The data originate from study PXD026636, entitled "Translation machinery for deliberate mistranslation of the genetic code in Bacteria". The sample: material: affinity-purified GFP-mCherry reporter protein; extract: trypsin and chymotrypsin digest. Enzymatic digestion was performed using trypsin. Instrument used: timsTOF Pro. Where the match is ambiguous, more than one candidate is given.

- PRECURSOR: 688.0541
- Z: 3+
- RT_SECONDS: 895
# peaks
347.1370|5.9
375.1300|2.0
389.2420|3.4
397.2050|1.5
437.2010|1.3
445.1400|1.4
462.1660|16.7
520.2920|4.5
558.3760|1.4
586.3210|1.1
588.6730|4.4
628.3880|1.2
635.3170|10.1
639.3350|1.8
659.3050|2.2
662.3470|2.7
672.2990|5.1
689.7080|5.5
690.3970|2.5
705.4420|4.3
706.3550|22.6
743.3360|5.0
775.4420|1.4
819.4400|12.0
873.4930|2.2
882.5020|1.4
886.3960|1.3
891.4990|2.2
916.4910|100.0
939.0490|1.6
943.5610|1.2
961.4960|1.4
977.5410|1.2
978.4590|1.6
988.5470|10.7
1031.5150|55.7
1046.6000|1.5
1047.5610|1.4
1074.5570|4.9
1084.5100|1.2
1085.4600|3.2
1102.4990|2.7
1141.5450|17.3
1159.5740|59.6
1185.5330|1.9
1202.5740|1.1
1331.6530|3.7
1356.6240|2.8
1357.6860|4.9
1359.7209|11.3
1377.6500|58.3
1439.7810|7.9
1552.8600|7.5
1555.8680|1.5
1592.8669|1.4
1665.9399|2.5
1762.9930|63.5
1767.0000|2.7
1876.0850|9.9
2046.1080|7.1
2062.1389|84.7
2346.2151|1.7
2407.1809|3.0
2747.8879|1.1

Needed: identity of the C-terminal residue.
It is lysine (K).

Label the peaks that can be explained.
* 558.3760 = y5
* 705.4420 = y6 +F
* 891.4990 = y8 +AD
* 988.5470 = y9 +P
* 1439.7810 = y13
* 1552.8600 = y14 +L
* 1665.9399 = y15 +L
* 1762.9930 = y16 +P
* 1876.0850 = y17 +L
* 397.2050 = b4
* 961.4960 = b9
* 586.3210 = b11(2+) +LP
* 1357.6860 = b13 +AD
* 873.4930 = y8-H2O
* 2062.1389 = prec

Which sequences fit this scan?
ADLPLLSHNLPADFAALRK (0.99)